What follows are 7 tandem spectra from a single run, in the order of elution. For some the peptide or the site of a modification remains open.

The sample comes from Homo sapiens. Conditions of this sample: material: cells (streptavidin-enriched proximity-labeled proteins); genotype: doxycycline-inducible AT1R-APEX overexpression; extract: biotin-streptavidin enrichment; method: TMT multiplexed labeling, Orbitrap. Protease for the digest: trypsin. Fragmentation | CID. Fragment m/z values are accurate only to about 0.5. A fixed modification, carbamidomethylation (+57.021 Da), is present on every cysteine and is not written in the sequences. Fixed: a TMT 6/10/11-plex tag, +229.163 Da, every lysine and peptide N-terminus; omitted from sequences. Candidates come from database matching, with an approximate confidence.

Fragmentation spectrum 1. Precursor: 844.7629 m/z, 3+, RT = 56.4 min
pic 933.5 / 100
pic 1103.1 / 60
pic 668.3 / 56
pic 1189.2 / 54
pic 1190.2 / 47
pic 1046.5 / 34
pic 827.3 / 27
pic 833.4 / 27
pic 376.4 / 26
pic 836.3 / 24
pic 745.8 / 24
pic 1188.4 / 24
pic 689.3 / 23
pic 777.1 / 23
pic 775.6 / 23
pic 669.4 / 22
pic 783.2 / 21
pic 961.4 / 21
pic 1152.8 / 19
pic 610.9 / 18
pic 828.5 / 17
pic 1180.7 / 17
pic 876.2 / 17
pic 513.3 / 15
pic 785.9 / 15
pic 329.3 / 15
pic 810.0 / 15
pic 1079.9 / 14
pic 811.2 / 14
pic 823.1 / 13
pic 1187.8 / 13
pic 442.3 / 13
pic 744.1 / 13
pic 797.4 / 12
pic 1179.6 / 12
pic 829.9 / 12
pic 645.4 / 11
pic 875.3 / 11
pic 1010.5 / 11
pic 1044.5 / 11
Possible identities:
- VLAVNQENEQLMEDYEK and a sodium ion in place of a proton (+21.982 Da), position not fixed by the fragments [0.90]
Protein match: Alpha-actinin-1 (ACTN1, P12814); Protein positions: 265-281
Peak identities: 376.4 = y1; 668.3 = y3; 783.2 = y4; 775.6 = y10^2+; 961.4 = y13^2+; 1010.5 = y14^2+; 1046.5 = y15^2+; 329.3 = b1; 442.3 = b2; 513.3 = b3; 689.3 = b10^2+; 745.8 = b11^2+; 875.3 = b13^2+; 669.4 = y3 M+1

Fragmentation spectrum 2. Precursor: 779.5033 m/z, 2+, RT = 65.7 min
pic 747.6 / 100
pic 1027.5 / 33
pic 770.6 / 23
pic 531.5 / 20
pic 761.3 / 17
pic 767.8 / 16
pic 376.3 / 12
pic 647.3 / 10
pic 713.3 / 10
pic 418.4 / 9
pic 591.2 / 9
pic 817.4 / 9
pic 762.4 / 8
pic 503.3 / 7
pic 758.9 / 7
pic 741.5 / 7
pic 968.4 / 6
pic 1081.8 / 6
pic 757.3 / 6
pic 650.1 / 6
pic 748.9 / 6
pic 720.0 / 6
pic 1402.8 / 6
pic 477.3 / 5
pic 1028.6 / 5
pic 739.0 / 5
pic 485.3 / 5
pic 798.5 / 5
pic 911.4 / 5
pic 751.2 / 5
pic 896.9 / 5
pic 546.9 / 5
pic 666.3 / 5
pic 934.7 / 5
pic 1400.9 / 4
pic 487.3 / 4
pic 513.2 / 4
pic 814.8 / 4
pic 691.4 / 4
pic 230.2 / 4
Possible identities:
- STLPIGLGLTK [0.99]
Modifications: only the fixed ones; Elemental formula: C66[13C]8H130N14[15N]2O19; Mass error: +0.8 ppm; Protein match: Type-1 angiotensin II receptor (AGTR1, P30556); Protein positions: 189-199; Termini: one end was not made by the enzyme
Peak identities: 376.3 = y1; 477.3 = y2; 647.3 = y4; 817.4 = y6; 1027.5 = y8; 418.4 = b2; 531.5 = b3; 741.5 = b5; 798.5 = b6; 911.4 = b7; 968.4 = b8; 1081.8 = b9; 513.2 = b3-H2O; 503.3 = a3; 713.3 = a5; 770.6 = p-H2O^2+; 1028.6 = y8 M+1

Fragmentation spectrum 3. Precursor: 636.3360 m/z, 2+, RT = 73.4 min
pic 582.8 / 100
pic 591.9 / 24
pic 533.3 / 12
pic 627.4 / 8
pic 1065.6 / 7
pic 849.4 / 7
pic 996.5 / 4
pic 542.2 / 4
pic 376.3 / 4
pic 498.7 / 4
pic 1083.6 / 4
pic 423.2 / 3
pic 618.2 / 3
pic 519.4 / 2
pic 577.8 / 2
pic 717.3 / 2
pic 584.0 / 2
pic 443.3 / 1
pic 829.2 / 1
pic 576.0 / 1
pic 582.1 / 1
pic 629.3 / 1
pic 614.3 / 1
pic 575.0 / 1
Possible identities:
- NVWGYFSVA [0.90]
Modifications: only the fixed ones; Elemental formula: C59[13C]4H87N12[15N]O15; Mass error: +2.0 ppm; Termini: one end was not made by the enzyme
Peak identities: 423.2 = y4; 443.3 = b2; 849.4 = b5; 996.5 = b6; 1083.6 = b7; 1065.6 = b7-H2O; 627.4 = p-H2O^2+

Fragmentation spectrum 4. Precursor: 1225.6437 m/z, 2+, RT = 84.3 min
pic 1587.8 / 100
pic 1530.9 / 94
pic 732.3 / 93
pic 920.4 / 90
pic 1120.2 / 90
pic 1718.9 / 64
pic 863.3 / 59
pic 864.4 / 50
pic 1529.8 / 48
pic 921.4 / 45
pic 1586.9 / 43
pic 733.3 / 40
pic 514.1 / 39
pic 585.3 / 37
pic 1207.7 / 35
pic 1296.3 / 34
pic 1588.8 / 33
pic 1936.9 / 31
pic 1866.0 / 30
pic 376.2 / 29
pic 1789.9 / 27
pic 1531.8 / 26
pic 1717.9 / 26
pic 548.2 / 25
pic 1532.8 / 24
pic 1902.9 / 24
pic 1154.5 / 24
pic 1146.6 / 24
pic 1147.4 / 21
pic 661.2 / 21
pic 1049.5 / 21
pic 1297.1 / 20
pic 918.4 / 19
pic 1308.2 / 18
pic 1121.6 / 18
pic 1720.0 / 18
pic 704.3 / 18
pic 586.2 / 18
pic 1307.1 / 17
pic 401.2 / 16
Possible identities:
- N[+0.9840]GIAFMGPPSQAMWALGDK [0.75]
- NGIAFMGPPSQAMWALGDK via the M+1 peak [0.10]
- anything else [0.15]
Either deamidation, or the instrument picked a heavier isotope.
Protein match: Acetyl-CoA carboxylase 1 (ACACA, Q13085); Protein positions: 225-243
Peak identities for the first candidate: 376.2 = y1; 548.2 = y3; 661.2 = y4; 732.3 = y5; 918.4 = y6; 1049.5 = y7; 1529.8 = y12; 1586.9 = y13; 1717.9 = y14; 1718.9 = b14; 1789.9 = b15; 1902.9 = b16; 1720.0 = b14 M+1

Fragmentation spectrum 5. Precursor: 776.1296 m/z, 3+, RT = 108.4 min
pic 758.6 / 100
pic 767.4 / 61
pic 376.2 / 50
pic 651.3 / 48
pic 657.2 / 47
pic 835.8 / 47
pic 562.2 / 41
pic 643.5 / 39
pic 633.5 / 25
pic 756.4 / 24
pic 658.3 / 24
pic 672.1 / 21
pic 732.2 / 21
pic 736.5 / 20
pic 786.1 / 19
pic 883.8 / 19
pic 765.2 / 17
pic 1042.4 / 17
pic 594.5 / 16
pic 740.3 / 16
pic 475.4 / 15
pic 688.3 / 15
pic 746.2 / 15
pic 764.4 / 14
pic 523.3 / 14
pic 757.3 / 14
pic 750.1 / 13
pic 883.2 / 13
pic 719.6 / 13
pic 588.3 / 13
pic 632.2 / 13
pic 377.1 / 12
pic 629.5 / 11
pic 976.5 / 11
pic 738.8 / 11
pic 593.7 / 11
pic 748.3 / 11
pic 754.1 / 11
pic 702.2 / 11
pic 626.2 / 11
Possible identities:
- VLGSAGLVFLVGEVVPAAVSGR [0.60]
- anything else [0.40]
Peak identities: 756.4 = y8; 643.5 = b11^2+; 672.1 = b12^2+; 736.5 = b13^2+; 786.1 = b14^2+; 883.8 = b16^2+; 657.2 = y7 or b5; 835.8 = y17^2+ or b15^2+; 757.3 = y8 M+1

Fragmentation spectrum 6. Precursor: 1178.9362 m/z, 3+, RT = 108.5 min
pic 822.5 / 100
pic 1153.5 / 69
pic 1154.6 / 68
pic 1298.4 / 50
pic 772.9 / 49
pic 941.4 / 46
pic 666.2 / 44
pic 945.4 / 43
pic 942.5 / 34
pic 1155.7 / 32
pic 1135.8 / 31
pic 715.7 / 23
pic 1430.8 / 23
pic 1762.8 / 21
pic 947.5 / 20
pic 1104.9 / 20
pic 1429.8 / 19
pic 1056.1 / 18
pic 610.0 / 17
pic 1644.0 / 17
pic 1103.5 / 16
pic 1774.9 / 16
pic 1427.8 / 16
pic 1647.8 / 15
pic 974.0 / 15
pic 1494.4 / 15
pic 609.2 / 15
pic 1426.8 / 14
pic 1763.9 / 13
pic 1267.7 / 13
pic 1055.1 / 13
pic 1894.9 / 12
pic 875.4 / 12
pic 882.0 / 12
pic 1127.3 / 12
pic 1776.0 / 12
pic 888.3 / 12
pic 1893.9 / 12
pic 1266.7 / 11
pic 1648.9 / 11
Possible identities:
- VFHYVLDN[+0.9840]LVNVMNGYCLPDPFFSSK [0.50]
- VFHYVLDNLVN[+0.9840]VMNGYCLPDPFFSSK [0.40]
The peaks do not settle the modification site.
Protein match: Acetyl-CoA carboxylase 1 (ACACA, Q13085); Protein positions: 852-877
Peak identities for the first candidate: 941.4 = y6; 1153.5 = y8; 1266.7 = y9; 1426.8 = y10; 875.4 = b5; 1103.5 = b7; 610.0 = b8^2+; 666.2 = b9^2+; 1430.8 = b10; 715.7 = b10^2+; 772.9 = b11^2+; 1644.0 = b12; 822.5 = b12^2+; 1774.9 = b13; 888.3 = b13^2+; 945.4 = b14^2+; 1055.1 = b16^2+; 942.5 = y6 M+1; 1776.0 = b13 M+1

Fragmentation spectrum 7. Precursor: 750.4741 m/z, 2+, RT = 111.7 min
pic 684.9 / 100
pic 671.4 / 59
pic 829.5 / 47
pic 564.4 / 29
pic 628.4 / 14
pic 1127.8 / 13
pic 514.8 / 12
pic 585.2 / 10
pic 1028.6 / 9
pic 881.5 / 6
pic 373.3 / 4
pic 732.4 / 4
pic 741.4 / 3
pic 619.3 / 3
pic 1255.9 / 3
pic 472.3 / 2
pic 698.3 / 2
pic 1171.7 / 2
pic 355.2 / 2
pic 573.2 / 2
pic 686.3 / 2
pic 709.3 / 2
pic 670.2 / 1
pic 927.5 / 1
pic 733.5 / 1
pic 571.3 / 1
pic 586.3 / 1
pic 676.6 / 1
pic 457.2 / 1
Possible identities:
- LNTIPLFVQLL [0.99]
Modifications: only the fixed ones; Elemental formula: C70[13C]4H123N14[15N]O17; Mass error: +0.7 ppm; Termini: one end was not made by the enzyme
Peak identities: 373.3 = y3; 472.3 = y4; 619.3 = y5; 732.4 = y6; 829.5 = y7; 671.4 = b4; 881.5 = b6; 1028.6 = b7; 1127.8 = b8; 1255.9 = b9; 741.4 = p-H2O^2+; 733.5 = y6 M+1